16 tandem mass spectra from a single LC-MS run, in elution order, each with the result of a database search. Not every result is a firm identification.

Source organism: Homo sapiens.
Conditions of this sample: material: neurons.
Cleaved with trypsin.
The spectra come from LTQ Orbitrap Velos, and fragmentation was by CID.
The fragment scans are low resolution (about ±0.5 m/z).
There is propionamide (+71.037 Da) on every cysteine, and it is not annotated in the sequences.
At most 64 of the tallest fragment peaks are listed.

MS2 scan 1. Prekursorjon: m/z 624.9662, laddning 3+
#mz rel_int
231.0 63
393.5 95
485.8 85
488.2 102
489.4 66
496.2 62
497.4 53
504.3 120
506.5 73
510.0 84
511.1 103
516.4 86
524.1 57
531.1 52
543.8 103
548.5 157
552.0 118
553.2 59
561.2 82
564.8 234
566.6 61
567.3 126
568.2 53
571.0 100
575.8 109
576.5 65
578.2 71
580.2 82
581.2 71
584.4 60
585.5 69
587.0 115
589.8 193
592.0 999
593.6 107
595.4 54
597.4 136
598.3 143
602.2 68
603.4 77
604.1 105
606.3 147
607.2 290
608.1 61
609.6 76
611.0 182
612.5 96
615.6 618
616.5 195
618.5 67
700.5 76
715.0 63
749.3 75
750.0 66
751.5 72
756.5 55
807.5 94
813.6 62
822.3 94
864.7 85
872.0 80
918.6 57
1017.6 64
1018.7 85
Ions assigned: y4 (488.2), y10++ (580.2), y12++ (700.5), y13+++ (510.0), y14++ (822.3), y14+++ (548.5), b2 (231.0), b5 (602.2), y5-H2O (598.3)
Best match: DDDQKIEQDGIKPEDK
Posterior probability: 50%
Alternatives: none of these 50%

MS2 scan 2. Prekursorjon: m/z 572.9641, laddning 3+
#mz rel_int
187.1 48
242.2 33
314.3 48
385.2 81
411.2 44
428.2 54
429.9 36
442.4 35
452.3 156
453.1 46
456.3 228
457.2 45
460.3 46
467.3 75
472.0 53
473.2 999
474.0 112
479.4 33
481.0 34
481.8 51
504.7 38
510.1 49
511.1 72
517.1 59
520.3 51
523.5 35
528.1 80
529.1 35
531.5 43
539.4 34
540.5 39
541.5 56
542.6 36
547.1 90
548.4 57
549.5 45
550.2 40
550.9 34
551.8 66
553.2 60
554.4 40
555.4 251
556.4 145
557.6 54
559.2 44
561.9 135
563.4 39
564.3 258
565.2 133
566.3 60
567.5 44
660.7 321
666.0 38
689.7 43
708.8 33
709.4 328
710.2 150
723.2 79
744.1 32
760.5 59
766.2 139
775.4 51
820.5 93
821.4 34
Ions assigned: y9++ (528.1), y12++ (660.7), y13+++ (473.2), y15++ (766.2), b2 (187.1), b9 (760.5)
Best match: GEGGPPAPPPNLTSNRR
Posterior probability: 55%
Alternatives: none of these 45%

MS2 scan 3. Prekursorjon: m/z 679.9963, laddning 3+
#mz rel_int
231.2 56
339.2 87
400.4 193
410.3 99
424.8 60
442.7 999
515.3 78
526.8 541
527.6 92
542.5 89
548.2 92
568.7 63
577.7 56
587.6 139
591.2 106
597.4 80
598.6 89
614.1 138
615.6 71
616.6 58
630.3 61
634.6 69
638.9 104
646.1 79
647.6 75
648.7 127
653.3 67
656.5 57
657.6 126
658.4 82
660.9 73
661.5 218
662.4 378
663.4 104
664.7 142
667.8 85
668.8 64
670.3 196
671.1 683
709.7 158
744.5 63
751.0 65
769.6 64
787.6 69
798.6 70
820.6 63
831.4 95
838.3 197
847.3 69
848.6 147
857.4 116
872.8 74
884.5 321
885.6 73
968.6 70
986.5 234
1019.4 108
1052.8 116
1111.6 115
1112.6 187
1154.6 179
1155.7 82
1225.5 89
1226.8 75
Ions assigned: y8 (787.6), y9 (884.5), y9++ (442.7), y11 (1052.8), y11++ (526.8), y12++ (591.2), b5 (400.4), b9 (744.5), b10 (857.4), b11 (986.5), b12++ (542.5), b13 (1154.6), y13-H2O++ (638.9), b16-H2O++ (709.7), y9 M+1 (885.6), b13 M+1 (1155.7)
Best match: EAAGATGDAIEPAPPSQGAEAK
Posterior probability: 90%
Alternatives: none in contention
Calculated mass: 2036.9651 Da
Explained intensity: 39%
Protein's organism: Homo sapiens

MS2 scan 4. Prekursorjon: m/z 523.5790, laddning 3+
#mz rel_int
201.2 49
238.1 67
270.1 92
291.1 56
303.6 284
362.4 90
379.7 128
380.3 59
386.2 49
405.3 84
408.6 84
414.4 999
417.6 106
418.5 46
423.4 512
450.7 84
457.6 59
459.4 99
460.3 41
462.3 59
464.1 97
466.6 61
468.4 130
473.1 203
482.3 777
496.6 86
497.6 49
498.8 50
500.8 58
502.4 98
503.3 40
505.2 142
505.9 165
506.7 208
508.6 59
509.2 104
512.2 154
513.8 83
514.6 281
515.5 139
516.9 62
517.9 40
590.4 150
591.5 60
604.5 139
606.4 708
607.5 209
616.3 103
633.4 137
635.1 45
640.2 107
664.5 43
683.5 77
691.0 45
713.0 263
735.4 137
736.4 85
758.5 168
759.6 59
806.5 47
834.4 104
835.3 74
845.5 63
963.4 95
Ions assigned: y3 (291.1), y4 (362.4), y5 (509.2), y6 (606.4), y7 (735.4), b4 (386.2), b6 (616.3), b7 (834.4), b7++ (417.6), b8 (963.4), b8++ (482.3), b10++ (604.5), b12++ (683.5), y8-H2O++ (468.4), y6 M+1 (607.5), y7 M+1 (736.4)
Best match: KAADETW(diox)EPFASGK
Posterior probability: 90%
Alternatives: none in contention
Calculated mass: 1567.7155 Da
Explained intensity: 33%
Protein's organism: Bos taurus

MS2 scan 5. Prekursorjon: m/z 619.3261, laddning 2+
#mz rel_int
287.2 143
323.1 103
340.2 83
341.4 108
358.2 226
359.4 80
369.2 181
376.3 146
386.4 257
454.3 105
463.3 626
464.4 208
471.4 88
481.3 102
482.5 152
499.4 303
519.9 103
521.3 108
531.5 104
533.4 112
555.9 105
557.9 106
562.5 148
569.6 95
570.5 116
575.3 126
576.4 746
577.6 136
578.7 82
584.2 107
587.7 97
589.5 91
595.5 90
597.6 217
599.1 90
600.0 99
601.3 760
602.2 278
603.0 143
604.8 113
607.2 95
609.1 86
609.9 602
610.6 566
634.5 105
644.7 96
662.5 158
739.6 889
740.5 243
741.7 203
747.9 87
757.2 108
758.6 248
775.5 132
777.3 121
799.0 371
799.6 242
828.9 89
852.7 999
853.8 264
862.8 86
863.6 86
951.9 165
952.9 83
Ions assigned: y3 (376.3), y4 (463.3), y5 (576.4), y6 (739.6), y7 (852.7), b3 (287.2), b4 (386.4), b5 (499.4), b6 (662.5), b7 (775.5), b4-NH3 (369.2), parent-H2O++ (609.9), y4 M+1 (464.4), y5 M+1 (577.6), y6 M+1 (740.5), y7 M+1 (853.8)
Best match: GN(deam)NVLYISTQK
Posterior probability: 90%
Alternatives: GNN(deam)VLYISTQK 10%
The fragments leave the site open.
Calculated mass: 1236.6350 Da
Explained intensity: 46%
Protein's organism: Homo sapiens

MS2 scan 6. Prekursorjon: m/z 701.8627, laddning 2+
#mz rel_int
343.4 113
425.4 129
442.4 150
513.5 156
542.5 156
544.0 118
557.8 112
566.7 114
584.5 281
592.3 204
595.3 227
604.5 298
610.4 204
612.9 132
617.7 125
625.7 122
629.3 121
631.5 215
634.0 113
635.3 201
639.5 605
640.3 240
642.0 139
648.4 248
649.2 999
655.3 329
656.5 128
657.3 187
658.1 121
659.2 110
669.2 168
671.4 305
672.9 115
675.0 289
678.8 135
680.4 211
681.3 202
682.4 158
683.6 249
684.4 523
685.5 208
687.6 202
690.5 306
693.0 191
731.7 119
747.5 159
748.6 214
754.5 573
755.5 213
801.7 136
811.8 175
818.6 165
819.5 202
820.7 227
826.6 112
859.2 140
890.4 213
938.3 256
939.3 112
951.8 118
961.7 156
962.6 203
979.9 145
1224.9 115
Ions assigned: y7 (592.3), y8 (649.2), y10 (819.5), y11 (890.4), y12 (961.7), b5 (442.4), b7 (584.5), b8 (655.3), b9 (754.5), parent-H2O++ (693.0), b8 M+1 (656.5), b9 M+1 (755.5)
Best match: AAEAVAAAVGTGATTAA
Posterior probability: 90%
Alternatives: none in contention
Calculated mass: 1401.7100 Da
Explained intensity: 27%
Protein's organism: Homo sapiens

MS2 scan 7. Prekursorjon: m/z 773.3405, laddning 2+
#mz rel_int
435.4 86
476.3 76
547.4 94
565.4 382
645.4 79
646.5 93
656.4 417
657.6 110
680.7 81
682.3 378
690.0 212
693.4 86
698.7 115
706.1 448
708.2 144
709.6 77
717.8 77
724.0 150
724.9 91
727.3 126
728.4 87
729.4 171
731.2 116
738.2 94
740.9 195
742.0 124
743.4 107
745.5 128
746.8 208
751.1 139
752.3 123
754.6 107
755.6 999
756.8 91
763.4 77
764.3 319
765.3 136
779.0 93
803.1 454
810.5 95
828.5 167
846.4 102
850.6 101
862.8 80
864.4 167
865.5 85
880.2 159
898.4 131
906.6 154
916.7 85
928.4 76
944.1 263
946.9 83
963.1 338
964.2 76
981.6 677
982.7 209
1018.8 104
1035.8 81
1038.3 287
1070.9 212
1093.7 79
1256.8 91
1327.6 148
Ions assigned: y6 (682.3), y9 (981.6), b5 (565.4), b7 (763.4), b8 (864.4), b12 (1327.6), b6-NH3 (645.4), b8-H2O (846.4), parent-H2O++ (764.3), b8 M+1 (865.5), y9 M+1 (982.7)
Best match: STM(ox)DNPTTTQYASL
Posterior probability: 70%
Alternatives: none of these 30%

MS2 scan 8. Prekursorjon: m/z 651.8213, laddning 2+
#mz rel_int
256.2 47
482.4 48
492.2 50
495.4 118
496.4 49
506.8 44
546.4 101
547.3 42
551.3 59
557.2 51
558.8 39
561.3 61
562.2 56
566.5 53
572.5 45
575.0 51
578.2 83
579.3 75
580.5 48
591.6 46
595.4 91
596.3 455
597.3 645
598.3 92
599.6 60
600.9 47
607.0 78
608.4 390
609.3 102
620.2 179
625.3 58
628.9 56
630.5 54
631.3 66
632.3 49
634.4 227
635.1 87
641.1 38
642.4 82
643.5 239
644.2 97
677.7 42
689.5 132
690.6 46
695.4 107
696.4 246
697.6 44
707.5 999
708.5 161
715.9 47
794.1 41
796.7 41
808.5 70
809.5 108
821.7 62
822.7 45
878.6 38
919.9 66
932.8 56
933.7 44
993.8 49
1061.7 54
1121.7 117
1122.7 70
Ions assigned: y4 (482.4), y5 (596.3), y6 (695.4), y7 (808.5), b5 (495.4), b6 (608.4), b7 (707.5), b9 (878.6), b11 (1121.7), y5-H2O (578.2), b7-H2O (689.5), b5 M+1 (496.4), b6 M+1 (609.3), b7 M+1 (708.5), b11 M+1 (1122.7)
Best match: ATPPQIVNGDQY
Posterior probability: 99%
Alternatives: none in contention
Calculated mass: 1301.6252 Da
Explained intensity: 42%
Protein's organism: Homo sapiens

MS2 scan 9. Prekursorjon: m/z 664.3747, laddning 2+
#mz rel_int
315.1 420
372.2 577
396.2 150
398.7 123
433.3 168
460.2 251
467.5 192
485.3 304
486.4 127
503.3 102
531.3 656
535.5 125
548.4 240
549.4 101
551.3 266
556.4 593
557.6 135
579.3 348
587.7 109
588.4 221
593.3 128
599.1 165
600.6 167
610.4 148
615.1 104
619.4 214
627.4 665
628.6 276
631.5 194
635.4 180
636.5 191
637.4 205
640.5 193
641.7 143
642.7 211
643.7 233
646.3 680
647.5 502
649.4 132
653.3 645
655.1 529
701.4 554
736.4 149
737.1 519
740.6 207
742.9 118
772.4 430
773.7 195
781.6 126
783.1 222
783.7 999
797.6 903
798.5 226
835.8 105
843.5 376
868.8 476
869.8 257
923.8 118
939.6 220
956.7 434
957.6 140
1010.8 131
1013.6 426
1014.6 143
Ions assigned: y3 (315.1), y4 (372.2), y5 (485.3), y6 (556.4), y7 (627.4), y8 (740.6), y9 (797.6), y11 (939.6), b5 (460.2), b6 (531.3), b7 (588.4), b8 (701.4), b9 (772.4), b10 (843.5), b12 (1013.6), y7-NH3 (610.4), a6 (503.3), parent-H2O++ (655.1), y5 M+1 (486.4), y6 M+1 (557.6), y7 M+1 (628.6), y9 M+1 (798.5), b12 M+1 (1014.6)
Best match: AVM(ox)AAAGIAAIGPAK
Posterior probability: 99%
Alternatives: none in contention
Calculated mass: 1326.7330 Da
Explained intensity: 46%
Protein's organism: Homo sapiens

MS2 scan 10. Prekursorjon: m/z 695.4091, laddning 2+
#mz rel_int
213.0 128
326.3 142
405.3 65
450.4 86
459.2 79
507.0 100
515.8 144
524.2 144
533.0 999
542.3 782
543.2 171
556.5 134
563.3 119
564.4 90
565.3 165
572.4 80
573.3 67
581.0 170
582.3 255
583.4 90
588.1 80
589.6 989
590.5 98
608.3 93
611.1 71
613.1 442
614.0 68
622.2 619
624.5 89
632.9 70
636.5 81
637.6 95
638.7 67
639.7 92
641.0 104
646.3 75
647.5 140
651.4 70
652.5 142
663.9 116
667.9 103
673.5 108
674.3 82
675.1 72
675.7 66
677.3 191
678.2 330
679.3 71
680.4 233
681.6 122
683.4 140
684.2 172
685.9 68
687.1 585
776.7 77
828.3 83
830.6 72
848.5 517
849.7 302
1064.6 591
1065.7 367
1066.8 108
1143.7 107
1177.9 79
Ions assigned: y5 (542.3), y6 (613.1), y10 (1064.6), y10++ (533.0), y11 (1177.9), y11++ (589.6), b2 (213.0), b3 (326.3), b6 (680.4), b8 (848.5), b11 (1143.7), b11++ (572.4), b12++ (622.2), b4-H2O (405.3), b8-H2O (830.6), a6 (652.5), b5 or y5-H2O (524.2), y5 M+1 (543.2), y6 M+1 (614.0), b6 M+1 (681.6), b8 M+1 (849.7), y10 M+1 (1065.7)
Best match: VLLPTRPAPPTVE
Posterior probability: 99%
Alternatives: none in contention
Calculated mass: 1388.8028 Da
Explained intensity: 58%
Protein's organism: Homo sapiens

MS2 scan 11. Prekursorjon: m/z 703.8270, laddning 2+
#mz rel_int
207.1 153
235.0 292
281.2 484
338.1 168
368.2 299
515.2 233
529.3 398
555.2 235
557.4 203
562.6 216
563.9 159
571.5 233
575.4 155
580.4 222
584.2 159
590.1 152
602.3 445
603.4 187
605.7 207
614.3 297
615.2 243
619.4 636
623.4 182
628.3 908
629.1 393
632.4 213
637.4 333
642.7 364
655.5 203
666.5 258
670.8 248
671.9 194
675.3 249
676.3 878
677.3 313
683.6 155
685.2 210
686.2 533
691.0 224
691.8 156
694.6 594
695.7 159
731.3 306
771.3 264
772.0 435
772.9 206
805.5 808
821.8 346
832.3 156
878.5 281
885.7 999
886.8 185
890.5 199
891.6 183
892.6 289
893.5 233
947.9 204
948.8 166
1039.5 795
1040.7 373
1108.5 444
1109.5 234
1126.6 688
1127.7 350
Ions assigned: y2 (281.2), y3 (368.2), y4 (515.2), y5 (602.3), y6 (731.3), y7 (878.5), y9 (1108.5), b5 (529.3), b6 (676.3), b7 (805.5), b8 (892.6), b9 (1039.5), b10 (1126.6), b11++ (637.4), y5-H2O (584.2), parent-H2O++ (694.6), y5 M+1 (603.4), b6 M+1 (677.3), b9 M+1 (1040.7), y9 M+1 (1109.5), b10 M+1 (1127.7)
Best match: KVATEFESFSFD
Posterior probability: 99%
Alternatives: none in contention
Calculated mass: 1405.6402 Da
Explained intensity: 43%
Protein's organism: Homo sapiens

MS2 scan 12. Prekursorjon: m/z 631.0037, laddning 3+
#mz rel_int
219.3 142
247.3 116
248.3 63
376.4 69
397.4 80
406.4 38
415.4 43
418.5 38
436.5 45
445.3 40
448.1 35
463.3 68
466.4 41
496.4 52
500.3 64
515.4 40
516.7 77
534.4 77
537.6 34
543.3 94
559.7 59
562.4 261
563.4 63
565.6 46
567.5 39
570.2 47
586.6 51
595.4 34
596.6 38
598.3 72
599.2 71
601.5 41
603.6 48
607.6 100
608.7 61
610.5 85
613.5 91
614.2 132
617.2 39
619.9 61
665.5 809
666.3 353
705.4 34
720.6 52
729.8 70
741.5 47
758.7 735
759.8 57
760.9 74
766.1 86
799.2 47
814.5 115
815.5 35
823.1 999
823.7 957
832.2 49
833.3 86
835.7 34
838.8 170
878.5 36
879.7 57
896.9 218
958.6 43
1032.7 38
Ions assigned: y5 (607.6), y6 (720.6), y12++ (665.5), y14++ (758.7), y15++ (823.1), y16++ (896.9), b2 (247.3), b3 (376.4), b5 (562.4), b9 (958.6), b11++ (586.6), y15-H2O+++ (543.3), b4-H2O (415.4), a2 (219.3), b5 M+1 (563.4)
Best match: VFEGEPGNKVNLAELFK
Posterior probability: 99%
Alternatives: none in contention
Calculated mass: 1889.9887 Da
Explained intensity: 48%
Protein's organism: Homo sapiens

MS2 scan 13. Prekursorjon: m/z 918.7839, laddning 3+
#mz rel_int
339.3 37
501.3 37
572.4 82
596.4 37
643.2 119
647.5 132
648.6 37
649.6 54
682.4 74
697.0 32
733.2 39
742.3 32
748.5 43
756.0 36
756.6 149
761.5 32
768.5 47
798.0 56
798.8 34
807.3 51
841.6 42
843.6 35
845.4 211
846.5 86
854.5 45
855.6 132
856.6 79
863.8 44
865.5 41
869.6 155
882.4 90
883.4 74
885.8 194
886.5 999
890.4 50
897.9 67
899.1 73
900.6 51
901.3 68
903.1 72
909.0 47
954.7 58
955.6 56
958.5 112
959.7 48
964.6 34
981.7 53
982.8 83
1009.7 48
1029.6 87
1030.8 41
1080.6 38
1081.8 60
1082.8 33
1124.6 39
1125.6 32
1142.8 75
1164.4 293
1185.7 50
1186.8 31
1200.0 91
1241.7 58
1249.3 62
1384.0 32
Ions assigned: y5 (682.4), y6 (845.4), y7 (958.5), y8 (1029.6), y9 (1142.8), y10 (1241.7), y15++ (885.8), y20++ (1164.4), y21++ (1200.0), y22++ (1249.3), b16++ (863.8), b17++ (899.1), y9-H2O (1124.6), b3-H2O (339.3), y6 M+1 (846.5), y7 M+1 (959.7), y8 M+1 (1030.8)
Best match: Q(deam)QVAPTDDETGKELVLALYDYQEK
Posterior probability: 60%
Alternatives: QQ(deam)VAPTDDETGKELVLALYDYQEK 20%; none of these 20%
The fragments leave the site open.

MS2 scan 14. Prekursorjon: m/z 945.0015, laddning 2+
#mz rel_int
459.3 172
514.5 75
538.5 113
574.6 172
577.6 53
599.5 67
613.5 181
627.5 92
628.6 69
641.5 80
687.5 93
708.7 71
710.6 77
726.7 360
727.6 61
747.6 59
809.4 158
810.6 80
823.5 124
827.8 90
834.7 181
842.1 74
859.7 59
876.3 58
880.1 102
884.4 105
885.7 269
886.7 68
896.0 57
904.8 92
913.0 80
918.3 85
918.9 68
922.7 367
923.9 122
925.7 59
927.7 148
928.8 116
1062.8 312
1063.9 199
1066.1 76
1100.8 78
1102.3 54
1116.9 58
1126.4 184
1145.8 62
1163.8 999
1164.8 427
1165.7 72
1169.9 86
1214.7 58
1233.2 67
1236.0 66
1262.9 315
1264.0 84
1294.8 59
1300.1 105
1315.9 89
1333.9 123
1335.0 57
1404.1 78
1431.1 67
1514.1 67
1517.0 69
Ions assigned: y5 (459.3), y6 (574.6), y7 (687.5), y8 (834.7), y10 (1062.8), y11 (1163.8), y12 (1262.9), y13 (1333.9), b6 (627.5), b7 (726.7), b8 (827.8), b12 (1315.9), b13 (1431.1), y11-H2O (1145.8), b5-H2O (538.5), b7-H2O (708.7), b9-H2O (922.7), a6 (599.5), b7 M+1 (727.6), b9-H2O M+1 (923.9), y10 M+1 (1063.9), y11 M+1 (1164.8), y12 M+1 (1264.0), y13 M+1 (1335.0)
Best match: LLAEEAVTLDM(ox)LDLGAAK
Posterior probability: 90%
Alternatives: none in contention
Calculated mass: 1887.9863 Da
Explained intensity: 57%
Protein's organism: Homo sapiens

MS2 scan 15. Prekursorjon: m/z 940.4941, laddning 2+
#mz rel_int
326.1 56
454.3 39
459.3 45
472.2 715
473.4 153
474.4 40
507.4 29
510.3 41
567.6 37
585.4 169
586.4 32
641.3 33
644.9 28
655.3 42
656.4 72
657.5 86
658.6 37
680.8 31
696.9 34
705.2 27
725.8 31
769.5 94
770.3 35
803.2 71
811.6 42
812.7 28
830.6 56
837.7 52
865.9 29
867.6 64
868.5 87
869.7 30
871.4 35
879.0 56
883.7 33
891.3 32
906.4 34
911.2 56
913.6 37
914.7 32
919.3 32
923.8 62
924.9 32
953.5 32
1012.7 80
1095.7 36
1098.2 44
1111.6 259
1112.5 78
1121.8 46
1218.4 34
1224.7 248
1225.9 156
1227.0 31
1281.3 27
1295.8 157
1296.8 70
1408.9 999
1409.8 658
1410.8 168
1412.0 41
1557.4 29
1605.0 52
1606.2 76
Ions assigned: y4 (472.2), y5 (585.4), y6 (656.4), y7 (769.5), y8 (868.5), b9 (1012.7), b10 (1111.6), b11 (1224.7), b12 (1295.8), b13 (1408.9), b15 (1605.0), y4-H2O (454.3), y4 M+1 (473.4), y5 M+1 (586.4), y7 M+1 (770.3), b10 M+1 (1112.5), b11 M+1 (1225.9), b13 M+1 (1409.8)
Best match: SVHPYEVAEVIALPVEQ
Posterior probability: 99%
Alternatives: none in contention
Calculated mass: 1878.9727 Da
Explained intensity: 67%
Protein's organism: Homo sapiens

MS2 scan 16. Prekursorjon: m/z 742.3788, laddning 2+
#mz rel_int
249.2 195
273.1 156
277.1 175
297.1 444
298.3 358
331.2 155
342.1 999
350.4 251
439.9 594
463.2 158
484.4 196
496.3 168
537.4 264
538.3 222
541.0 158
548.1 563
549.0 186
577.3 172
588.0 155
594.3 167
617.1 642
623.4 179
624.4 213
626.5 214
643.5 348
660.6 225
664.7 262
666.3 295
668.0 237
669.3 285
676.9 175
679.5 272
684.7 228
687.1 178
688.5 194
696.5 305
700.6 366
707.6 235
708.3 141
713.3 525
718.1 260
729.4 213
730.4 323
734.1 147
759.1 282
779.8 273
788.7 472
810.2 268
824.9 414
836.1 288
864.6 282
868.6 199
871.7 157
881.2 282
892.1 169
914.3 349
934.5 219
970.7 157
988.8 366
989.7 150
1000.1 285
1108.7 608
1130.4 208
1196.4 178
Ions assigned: y2 (297.1), y4 (496.3), y6 (696.5), y10 (1108.7), b2 (277.1), b7 (788.7), b9 (988.8), y6-NH3 (679.5), b8-H2O (871.7), b9-H2O (970.7), a2 (249.2), b9 M+1 (989.7)
Best match: YLVPSDITVAQFM
Posterior probability: 30%
Alternatives: none of these 70%